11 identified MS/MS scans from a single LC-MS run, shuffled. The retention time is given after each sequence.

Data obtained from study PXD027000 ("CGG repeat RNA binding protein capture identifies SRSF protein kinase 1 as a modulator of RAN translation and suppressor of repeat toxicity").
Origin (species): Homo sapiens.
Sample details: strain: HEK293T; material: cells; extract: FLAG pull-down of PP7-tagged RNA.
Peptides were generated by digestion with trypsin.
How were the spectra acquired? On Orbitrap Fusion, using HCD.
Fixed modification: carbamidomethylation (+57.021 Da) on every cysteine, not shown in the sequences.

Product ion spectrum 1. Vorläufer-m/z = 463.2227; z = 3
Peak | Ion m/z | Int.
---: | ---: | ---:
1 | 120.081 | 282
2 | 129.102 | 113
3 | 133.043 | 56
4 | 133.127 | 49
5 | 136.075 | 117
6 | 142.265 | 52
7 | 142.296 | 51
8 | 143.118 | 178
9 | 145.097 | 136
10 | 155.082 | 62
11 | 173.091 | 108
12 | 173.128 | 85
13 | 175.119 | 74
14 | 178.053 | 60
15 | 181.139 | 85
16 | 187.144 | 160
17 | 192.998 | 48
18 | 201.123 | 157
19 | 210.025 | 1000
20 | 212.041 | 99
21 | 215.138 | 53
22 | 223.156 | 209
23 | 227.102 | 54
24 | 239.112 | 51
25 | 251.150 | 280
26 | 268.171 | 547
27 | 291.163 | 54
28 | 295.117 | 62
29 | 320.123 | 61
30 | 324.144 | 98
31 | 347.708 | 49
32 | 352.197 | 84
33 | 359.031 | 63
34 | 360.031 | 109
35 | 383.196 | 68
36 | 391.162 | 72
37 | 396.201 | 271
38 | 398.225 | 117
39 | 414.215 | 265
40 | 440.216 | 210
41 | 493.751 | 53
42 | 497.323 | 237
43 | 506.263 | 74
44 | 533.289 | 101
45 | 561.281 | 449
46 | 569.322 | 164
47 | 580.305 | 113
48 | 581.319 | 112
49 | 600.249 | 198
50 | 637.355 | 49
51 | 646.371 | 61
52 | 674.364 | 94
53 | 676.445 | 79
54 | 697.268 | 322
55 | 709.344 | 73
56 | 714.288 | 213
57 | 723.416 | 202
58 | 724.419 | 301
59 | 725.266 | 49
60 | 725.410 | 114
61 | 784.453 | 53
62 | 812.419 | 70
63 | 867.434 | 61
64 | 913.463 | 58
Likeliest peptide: HIYFINCGDSR[Label:13C(6)] (99%)
Annotated peaks:
120.081 imm F
133.043 imm C(cam)
136.075 imm Y
181.139 y1
223.156 a2
251.150 b2
268.171 y2
383.196 y3
396.201 b3-H2O
414.215 b3
440.216 y4
533.289 a4
561.281 b4
600.249 y5
646.371 a5
674.364 b5
697.268 y6-NH3
714.288 y6
Eluted at 71.0 min

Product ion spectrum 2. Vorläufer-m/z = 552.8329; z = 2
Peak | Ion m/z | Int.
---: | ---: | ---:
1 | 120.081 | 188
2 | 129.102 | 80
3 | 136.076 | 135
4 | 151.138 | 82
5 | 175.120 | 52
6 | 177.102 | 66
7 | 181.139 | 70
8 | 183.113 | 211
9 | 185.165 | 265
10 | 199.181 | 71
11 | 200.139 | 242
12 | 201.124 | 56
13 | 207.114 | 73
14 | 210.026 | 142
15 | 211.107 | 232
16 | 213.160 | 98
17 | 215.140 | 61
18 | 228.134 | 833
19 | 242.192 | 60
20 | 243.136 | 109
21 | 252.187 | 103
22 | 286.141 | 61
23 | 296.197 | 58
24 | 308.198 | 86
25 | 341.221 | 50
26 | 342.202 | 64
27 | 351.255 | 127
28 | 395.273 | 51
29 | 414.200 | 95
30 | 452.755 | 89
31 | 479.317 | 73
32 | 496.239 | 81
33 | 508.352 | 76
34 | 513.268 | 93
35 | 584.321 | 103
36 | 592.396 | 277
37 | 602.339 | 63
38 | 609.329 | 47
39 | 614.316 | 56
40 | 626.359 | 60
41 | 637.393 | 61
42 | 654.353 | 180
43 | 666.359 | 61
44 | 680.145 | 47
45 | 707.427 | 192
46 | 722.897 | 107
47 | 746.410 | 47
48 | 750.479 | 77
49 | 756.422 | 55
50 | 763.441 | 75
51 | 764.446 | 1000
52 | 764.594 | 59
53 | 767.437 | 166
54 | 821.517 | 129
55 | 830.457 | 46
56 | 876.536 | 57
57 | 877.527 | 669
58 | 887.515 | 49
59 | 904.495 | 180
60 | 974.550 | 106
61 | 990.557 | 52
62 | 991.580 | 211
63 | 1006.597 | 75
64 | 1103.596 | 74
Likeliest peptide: LNIGDLQVTK[Label:2H(4)] (99%)
Annotated peaks:
151.138 y1
183.113 int. VT-H2O
200.139 a2
201.124 int. VT
211.107 b2-NH3
228.134 b2
252.187 y2
286.141 int. IGD
341.221 b3
351.255 y3
414.200 int. GDLQ
479.317 y4
496.239 b5-NH3
513.268 b5
592.396 y5
609.329 b6-NH3
626.359 b6
707.427 y6
764.446 y7
877.527 y8
974.550 y9-NH3
991.580 y9
Eluted at 100.7 min

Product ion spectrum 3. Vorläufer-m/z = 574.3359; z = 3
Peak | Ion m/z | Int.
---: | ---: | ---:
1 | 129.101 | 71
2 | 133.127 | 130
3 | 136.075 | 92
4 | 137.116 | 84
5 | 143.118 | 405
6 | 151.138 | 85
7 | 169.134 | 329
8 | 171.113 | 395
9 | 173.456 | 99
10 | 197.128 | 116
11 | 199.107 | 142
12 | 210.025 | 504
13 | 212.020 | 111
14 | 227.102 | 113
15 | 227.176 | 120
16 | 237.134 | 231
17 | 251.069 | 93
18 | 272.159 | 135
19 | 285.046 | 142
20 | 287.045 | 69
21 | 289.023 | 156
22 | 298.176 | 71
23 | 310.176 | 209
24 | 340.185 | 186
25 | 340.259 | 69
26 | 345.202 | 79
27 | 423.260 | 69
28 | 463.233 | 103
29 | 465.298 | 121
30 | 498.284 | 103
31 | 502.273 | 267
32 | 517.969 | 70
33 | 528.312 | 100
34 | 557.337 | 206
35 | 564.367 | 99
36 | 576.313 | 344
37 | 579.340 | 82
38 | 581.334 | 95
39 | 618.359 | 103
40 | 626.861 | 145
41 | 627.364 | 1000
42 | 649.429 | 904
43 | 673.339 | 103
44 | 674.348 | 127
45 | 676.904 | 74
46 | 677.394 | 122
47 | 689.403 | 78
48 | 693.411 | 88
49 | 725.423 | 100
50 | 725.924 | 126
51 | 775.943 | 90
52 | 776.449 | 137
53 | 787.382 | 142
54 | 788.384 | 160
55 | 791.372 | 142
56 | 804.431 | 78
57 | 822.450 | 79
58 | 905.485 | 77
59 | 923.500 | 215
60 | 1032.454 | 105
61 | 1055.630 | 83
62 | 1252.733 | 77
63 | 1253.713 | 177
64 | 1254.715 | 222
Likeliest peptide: AVTPVPTK[Label:2H(4)]TEEVSNLK[Label:2H(4)] (99%)
Annotated peaks:
133.127 y1-H2O
143.118 a2
151.138 y1
171.113 b2
272.159 b3
298.176 int. VTP
465.298 y4
528.312 y9++
564.367 y5
618.359 y11-H2O++
627.364 y11++
676.904 y12++
693.411 y6
725.423 y13++
725.924 y13++ 13C
775.943 y14++
776.449 y14++ 13C
804.431 y7-H2O
822.450 y7
905.485 y8-H2O
923.500 y8
1055.630 y9
1253.713 y11
1254.715 y11 13C
Eluted at 65.2 min

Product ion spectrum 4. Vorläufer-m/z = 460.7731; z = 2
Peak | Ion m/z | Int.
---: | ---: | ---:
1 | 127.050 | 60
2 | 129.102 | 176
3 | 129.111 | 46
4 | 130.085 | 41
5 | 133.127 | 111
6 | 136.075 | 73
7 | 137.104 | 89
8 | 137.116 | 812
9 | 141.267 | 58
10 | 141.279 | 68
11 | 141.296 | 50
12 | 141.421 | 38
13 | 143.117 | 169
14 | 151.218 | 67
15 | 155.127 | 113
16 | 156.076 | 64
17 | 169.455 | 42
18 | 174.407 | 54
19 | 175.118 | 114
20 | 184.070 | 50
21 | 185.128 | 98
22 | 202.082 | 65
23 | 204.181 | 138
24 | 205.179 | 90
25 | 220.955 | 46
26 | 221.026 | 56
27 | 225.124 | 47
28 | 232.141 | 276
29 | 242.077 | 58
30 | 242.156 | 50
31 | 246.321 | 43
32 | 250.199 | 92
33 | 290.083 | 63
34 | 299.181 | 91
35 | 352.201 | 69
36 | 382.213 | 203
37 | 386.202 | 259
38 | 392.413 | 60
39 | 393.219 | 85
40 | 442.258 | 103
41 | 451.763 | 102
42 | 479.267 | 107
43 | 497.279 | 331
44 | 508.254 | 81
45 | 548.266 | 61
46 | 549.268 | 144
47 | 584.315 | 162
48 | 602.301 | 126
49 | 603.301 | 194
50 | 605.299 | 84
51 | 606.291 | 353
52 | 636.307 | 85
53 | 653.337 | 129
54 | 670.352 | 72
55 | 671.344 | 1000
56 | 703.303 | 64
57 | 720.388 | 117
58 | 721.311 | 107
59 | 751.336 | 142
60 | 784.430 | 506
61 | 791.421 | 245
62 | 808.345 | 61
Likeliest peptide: K[Label:13C(6)15N(2)]ISSPTGSK[Label:13C(6)15N(2)] (99%)
Annotated peaks:
137.116 y1-H2O
155.127 y1
242.156 y2
250.199 b2
299.181 y3
382.213 y4-H2O
451.763 p-H2O++
479.267 y5-H2O
497.279 y5
584.315 y6
653.337 y7-H2O
671.344 y7
784.430 y8
Eluted at 26.2 min

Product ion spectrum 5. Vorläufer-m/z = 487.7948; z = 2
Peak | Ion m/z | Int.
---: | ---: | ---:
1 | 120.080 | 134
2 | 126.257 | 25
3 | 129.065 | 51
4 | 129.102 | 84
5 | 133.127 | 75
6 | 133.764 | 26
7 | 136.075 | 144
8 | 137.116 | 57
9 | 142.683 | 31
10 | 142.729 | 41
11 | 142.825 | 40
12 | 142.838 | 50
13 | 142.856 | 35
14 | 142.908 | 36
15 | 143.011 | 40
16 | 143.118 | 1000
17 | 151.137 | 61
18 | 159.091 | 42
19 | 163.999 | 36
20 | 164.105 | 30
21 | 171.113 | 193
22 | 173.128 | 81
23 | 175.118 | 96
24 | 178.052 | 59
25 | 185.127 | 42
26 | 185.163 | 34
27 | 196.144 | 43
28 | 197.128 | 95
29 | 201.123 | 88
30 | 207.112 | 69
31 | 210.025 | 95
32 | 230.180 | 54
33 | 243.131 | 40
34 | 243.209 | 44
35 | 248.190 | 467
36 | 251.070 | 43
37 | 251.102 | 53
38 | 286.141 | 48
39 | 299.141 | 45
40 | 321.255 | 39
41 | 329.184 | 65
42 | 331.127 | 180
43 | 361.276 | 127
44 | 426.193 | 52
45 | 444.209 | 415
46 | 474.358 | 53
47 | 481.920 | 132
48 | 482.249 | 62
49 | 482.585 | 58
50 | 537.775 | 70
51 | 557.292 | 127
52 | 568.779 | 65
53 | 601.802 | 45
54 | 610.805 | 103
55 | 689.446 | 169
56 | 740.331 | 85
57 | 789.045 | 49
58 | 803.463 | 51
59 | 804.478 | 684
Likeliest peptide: AVDSQILPK[Label:2H(4)] (99%)
Annotated peaks:
133.127 y1-H2O
143.118 a2
151.137 y1
171.113 b2
230.180 y2-H2O
248.190 y2
286.141 b3
329.184 int. SQI
331.127 int. DSQ
361.276 y3
444.209 int. DSQI
474.358 y4
689.446 y6
804.478 y7
Eluted at 66.6 min

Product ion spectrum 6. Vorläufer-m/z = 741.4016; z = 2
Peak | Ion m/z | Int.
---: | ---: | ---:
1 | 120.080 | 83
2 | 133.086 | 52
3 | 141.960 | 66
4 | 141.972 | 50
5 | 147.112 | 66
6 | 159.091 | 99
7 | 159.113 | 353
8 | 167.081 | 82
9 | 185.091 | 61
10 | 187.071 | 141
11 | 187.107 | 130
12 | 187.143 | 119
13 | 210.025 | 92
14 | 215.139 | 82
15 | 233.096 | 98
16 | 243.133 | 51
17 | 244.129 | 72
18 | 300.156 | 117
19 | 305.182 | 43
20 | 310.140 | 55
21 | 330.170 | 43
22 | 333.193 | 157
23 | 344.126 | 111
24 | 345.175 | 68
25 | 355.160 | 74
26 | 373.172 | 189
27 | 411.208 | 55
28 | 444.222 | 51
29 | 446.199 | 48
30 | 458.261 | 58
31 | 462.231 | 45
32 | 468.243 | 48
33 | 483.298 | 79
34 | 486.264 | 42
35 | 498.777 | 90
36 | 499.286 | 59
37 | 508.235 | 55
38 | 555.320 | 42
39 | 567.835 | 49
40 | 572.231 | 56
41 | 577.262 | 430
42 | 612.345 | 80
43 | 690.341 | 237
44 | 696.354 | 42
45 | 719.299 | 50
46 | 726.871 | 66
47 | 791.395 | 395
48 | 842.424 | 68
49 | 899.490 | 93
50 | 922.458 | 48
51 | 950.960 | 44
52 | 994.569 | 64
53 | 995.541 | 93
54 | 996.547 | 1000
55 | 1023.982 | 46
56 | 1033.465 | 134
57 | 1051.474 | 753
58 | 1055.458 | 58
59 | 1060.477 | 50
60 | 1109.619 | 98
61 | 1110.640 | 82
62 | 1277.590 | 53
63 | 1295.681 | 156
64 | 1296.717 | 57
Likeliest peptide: SVGELPSTVESLQK[Label:13C(6)15N(2)] (99%)
Annotated peaks:
159.113 a2
187.107 b2
244.129 b3
300.156 int. GEL
345.175 a4
355.160 b4-H2O
373.172 b4
468.243 b5-H2O
483.298 y4
498.777 y9++
555.320 y10++
612.345 y5
899.490 y8
996.547 y9
1109.619 y10
1295.681 y12
Eluted at 94.6 min

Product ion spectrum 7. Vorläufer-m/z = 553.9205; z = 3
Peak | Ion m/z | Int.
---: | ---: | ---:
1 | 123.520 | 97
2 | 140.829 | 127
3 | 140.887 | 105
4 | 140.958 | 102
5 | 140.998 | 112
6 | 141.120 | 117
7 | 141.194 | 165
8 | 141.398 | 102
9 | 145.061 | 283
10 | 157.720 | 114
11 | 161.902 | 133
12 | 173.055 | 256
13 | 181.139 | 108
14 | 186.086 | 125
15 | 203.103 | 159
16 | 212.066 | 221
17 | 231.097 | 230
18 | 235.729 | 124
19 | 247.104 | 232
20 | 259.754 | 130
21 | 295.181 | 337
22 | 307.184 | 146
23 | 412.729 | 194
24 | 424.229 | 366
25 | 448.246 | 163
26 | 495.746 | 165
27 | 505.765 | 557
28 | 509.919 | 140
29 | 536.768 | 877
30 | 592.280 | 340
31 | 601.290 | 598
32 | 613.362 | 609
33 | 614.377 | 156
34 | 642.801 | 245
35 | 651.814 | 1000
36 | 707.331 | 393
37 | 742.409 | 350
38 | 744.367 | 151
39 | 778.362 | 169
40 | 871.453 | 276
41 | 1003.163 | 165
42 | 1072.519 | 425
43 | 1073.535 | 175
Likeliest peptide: DGGQTESNEEGK[Label:2H(4)]ENR[Label:13C(6)] (99%)
Annotated peaks:
145.061 a2
173.055 b2
181.139 y1
186.086 int. GQ
203.103 int. TE-CO
212.066 b3-H2O
231.097 int. TE
295.181 y2
307.184 y5++
424.229 y3
536.768 y9++
592.280 y10-H2O++
601.290 y10++
613.362 y5
642.801 y11-H2O++
651.814 y11++
707.331 y12-NH3++
742.409 y6
871.453 y7
1072.519 y9
Eluted at 23.7 min

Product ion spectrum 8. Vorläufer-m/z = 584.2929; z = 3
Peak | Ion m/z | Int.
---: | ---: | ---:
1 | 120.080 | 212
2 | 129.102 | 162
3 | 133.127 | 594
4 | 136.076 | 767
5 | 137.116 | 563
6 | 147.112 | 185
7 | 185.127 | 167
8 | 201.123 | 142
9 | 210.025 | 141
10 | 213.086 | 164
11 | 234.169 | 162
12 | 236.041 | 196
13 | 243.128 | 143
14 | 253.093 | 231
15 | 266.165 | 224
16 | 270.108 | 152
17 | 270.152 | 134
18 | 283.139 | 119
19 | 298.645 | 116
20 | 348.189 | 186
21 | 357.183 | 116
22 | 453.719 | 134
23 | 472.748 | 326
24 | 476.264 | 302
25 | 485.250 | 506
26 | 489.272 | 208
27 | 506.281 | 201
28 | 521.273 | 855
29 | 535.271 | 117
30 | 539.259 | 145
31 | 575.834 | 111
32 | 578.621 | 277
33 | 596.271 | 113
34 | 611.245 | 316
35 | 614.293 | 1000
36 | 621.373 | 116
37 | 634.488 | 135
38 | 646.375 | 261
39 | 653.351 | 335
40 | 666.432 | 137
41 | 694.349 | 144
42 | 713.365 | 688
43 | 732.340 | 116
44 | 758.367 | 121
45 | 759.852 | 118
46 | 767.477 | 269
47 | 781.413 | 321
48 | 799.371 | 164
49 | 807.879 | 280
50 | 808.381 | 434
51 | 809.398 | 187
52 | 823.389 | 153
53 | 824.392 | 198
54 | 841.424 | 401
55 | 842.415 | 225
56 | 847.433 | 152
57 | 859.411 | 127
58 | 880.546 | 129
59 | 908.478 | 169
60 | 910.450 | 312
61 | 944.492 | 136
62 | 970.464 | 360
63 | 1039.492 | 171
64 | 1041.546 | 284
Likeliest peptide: K[Label:13C(6)15N(2)]PGQSFQEQVEHYR[Label:13C(6)15N(4)] (99%)
Annotated peaks:
120.080 imm F
136.076 imm Y
185.127 y1
201.123 b4-H2O++
234.169 b2
243.128 y3++
283.139 int. PGQ
298.645 y4-H2O++
348.189 y2
357.183 y5++
485.250 y3
506.281 b5
578.621 p-NH3+++
614.293 y4
653.351 b6
713.365 y5
781.413 b7
799.371 y13-NH3++
807.879 y13++
808.381 y13++ 13C
824.392 y6-NH3
841.424 y6
910.450 b8
970.464 y7
Eluted at 57.4 min

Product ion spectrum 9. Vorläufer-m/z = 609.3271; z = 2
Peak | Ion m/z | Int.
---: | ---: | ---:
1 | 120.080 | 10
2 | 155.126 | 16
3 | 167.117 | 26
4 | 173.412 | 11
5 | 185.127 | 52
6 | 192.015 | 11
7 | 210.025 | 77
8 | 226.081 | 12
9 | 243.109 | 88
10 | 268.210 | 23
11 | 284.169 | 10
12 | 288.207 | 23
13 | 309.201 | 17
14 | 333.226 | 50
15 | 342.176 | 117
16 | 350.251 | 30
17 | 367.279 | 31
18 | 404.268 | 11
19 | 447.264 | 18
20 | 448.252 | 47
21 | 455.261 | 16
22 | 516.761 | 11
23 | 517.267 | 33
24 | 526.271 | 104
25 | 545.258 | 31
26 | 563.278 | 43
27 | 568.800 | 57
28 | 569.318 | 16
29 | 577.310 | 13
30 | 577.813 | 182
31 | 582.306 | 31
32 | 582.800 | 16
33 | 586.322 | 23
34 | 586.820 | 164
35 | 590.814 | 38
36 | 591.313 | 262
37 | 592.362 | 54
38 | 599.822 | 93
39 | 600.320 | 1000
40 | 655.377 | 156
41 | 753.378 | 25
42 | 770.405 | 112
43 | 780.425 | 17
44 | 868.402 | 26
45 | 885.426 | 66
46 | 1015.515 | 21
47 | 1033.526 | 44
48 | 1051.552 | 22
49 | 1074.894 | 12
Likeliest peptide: R[Label:13C(6)15N(4)]R[Label:13C(6)15N(4)]DDGLSAAAR[Label:13C(6)15N(4)] (98%)
Annotated peaks:
167.117 y1-H2O
185.127 y1
333.226 b2
448.252 b3
517.267 b10++
526.271 y10++
563.278 b4
600.320 p-H2O++
655.377 y7
753.378 y8-NH3
770.405 y8
868.402 y9-NH3
885.426 y9
1015.515 b10-H2O
1033.526 b10
1051.552 y10
Eluted at 32.1 min

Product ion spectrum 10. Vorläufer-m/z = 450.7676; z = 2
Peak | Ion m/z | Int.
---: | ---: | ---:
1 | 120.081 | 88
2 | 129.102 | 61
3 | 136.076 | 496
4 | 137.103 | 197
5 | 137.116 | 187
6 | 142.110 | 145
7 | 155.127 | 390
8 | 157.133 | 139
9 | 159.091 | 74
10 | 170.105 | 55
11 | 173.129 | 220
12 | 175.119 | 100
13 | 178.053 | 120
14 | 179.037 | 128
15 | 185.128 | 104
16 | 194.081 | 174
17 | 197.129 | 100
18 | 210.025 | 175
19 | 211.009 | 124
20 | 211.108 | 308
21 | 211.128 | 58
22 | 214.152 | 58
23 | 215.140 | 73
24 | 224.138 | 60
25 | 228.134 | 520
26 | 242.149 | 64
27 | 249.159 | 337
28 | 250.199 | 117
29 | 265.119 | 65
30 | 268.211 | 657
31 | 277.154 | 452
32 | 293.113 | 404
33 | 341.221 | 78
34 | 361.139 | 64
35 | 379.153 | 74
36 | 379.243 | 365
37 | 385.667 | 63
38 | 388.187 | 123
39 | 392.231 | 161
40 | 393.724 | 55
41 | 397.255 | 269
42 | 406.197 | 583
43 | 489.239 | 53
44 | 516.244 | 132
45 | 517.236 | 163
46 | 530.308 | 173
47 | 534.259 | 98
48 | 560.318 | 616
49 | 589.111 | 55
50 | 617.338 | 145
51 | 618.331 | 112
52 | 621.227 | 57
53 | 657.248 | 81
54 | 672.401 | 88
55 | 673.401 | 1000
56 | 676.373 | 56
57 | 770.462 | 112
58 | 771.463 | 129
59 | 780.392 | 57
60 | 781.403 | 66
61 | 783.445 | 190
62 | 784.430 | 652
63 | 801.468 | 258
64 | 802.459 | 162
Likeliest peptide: VQLYELK[Label:13C(6)15N(2)] (99%)
Annotated peaks:
136.076 imm Y
137.116 y1-H2O
155.127 y1
211.108 b2-NH3
228.134 b2
242.149 int. QL
249.159 int. LY-CO
250.199 y2-H2O
265.119 int. YE-CO
268.211 y2
277.154 int. LY
293.113 int. YE
341.221 b3
379.243 y3-H2O
388.187 int. LYE-H2O
392.231 y6-H2O++
397.255 y3
406.197 int. LYE
534.259 int. QLYE
560.318 y4
673.401 y5
783.445 y6-H2O
784.430 y6-NH3
801.468 y6
Eluted at 78.1 min

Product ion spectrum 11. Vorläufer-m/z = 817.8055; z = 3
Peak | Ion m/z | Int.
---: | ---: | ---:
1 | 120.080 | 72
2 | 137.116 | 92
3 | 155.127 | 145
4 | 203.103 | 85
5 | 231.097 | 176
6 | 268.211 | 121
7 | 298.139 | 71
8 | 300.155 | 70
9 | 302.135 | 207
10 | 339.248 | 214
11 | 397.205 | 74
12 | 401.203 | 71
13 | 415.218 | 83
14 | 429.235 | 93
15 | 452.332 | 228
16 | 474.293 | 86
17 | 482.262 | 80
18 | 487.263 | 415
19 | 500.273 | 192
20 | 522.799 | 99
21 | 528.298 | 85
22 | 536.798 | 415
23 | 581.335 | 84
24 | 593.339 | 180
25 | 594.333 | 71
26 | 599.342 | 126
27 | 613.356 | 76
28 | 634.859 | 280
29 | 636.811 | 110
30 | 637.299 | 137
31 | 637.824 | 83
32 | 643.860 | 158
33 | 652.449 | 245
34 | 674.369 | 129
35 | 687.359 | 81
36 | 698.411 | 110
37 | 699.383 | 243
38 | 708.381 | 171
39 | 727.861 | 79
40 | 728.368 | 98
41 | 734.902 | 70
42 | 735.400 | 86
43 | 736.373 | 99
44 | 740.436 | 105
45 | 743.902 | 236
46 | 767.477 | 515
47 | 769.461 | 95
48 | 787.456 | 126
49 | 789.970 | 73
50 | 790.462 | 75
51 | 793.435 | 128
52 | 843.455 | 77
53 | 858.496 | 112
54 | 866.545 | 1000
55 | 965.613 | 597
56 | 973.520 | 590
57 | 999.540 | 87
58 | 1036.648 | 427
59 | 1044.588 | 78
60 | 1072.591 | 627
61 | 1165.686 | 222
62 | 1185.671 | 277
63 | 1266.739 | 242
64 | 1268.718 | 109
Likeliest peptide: TK[Label:13C(6)15N(2)]VHAELADVLTEAVVDSILAIK[Label:13C(6)15N(2)] (99%)
Annotated peaks:
137.116 y1-H2O
155.127 y1
203.103 int. TE-CO
231.097 int. TE
268.211 y2
300.155 int. LAD
302.135 int. TEA
339.248 y3
401.203 int. TEAV
415.218 int. LTEA
429.235 int. DVLT
452.332 y4
474.293 b4
487.263 b9++
528.298 b5-NH3
536.798 b10++
593.339 b11++
634.859 b12-H2O++
643.860 b12++
652.449 y6
674.369 b6
699.383 b13-H2O++
708.381 b13++
734.902 b14-H2O++
735.400 b14-H2O++ 13C
743.902 b14++
767.477 y7
787.456 b7
793.435 b15++
858.496 b8
866.545 y8
965.613 y9
973.520 b9
1036.648 y10
1044.588 a10
1072.591 b10
1165.686 y11
1185.671 b11
1266.739 y12
1268.718 b12-H2O
Eluted at 143.7 min